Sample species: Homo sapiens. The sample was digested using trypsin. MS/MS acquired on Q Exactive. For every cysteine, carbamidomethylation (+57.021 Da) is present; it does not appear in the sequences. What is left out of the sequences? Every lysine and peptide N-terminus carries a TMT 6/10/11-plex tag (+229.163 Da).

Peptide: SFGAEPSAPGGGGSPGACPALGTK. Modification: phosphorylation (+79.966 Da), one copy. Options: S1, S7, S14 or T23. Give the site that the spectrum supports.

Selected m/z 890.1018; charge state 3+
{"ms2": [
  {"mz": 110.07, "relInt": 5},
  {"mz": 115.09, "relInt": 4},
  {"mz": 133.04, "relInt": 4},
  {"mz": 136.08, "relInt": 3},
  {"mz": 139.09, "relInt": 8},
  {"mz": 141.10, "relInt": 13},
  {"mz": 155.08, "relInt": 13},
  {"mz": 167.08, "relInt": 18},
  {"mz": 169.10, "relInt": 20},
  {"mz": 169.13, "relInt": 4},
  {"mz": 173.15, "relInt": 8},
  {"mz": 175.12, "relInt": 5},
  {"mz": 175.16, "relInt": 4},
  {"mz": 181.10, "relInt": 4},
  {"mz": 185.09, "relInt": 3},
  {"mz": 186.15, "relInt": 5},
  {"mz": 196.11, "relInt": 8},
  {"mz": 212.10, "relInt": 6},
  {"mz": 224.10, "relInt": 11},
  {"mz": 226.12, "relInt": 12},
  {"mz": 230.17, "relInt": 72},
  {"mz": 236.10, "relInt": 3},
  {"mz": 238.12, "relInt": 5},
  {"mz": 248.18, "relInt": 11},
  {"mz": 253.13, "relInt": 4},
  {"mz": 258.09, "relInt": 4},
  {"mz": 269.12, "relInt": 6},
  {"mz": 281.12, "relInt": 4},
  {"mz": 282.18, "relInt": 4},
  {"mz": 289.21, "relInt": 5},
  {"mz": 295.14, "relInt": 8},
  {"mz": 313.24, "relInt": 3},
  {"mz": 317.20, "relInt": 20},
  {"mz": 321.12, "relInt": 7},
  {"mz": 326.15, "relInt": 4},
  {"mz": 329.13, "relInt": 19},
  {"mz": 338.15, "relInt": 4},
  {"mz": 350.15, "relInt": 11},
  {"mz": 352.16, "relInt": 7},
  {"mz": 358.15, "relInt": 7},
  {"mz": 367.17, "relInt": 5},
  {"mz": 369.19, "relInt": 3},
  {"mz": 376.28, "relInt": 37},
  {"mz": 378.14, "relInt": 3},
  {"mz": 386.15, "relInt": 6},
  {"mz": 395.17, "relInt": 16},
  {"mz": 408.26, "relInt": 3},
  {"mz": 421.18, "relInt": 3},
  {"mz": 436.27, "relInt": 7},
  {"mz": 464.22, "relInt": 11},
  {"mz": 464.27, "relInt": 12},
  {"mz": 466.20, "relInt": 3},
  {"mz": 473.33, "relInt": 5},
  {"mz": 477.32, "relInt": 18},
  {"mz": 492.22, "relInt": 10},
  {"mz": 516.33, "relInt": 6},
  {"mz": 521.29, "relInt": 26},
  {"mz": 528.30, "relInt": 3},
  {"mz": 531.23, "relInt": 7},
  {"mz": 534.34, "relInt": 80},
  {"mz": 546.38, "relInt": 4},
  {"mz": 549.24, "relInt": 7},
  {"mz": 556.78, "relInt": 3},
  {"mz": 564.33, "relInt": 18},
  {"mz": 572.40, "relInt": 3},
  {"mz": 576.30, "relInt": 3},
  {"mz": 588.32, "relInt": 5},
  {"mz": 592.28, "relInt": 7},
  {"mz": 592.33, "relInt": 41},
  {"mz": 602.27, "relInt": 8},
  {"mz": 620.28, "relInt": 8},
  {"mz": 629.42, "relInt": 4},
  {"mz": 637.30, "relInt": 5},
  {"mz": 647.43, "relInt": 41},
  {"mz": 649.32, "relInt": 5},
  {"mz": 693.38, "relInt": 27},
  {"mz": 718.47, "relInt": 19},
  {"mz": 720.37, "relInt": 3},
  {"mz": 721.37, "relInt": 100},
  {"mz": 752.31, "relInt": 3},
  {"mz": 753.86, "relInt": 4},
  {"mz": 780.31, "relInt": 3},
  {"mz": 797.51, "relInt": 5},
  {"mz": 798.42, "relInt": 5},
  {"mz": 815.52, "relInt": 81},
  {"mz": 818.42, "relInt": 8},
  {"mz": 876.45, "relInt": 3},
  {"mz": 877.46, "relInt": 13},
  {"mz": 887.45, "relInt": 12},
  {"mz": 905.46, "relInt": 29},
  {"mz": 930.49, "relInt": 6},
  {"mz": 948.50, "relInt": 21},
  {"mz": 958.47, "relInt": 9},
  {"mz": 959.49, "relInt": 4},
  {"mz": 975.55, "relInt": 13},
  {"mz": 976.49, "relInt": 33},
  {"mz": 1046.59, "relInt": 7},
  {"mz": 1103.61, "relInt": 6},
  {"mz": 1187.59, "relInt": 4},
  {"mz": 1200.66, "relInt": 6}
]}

The modification is placed on S14, which gives SFGAEPSAPGGGGS[+79.9663]PGACPALGTK. Localization to S14 is in line with b(7) at 905.46, b(8) at 976.49 and b(11) at 1187.59; localization to S7 is not. A modification at S14 accounts for y(3) at 534.34, y(4) at 647.43 and y(6) at 815.52, whereas one at T23 does not. The site that agrees with b(3) at 521.29, b(7) at 905.46 and b(8) at 976.49 is S14 and not S1.

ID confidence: 99%
Annotation: 133.04 [Imm-C(cam)], 141.10 [internal AP-CO], 155.08 [internal PG], 167.08 [internal PS-H2O], 169.10 [internal AP], 185.09 [internal PS], 212.10 [internal PGG], 226.12 [internal APG], 230.17 [whole tag], 258.09 [internal CP], 269.12 [internal PGGG], 282.18 [internal PAL], 289.21 [a(1)], 317.20 [b(1)], 326.15 [internal PGGGG], 329.13 [internal ACP], 376.28 [y(1)], 386.15 [internal PGAC], 408.26 [y(6)++], 436.27 [a(2)], 464.27 [b(2)], 477.32 [y(2)], 516.33 [y(3)-H2O], 521.29 [b(3)], 534.34 [y(3)], 564.33 [a(4)], 592.33 [b(4)], 629.42 [y(4)-H2O], 647.43 [y(4)], 693.38 [a(5)], 718.47 [y(5)], 721.37 [b(5)], 797.51 [y(6)-H2O], 815.52 [y(6)], 818.42 [b(6)], 877.46 [a(7)], 887.45 [b(7)-H2O], 905.46 [b(7)], 948.50 [a(8)], 975.55 [y(7)], 976.49 [b(8)], 1046.59 [y(8)], 1103.61 [y(9)], 1187.59 [b(11)], 1200.66 [y(10)]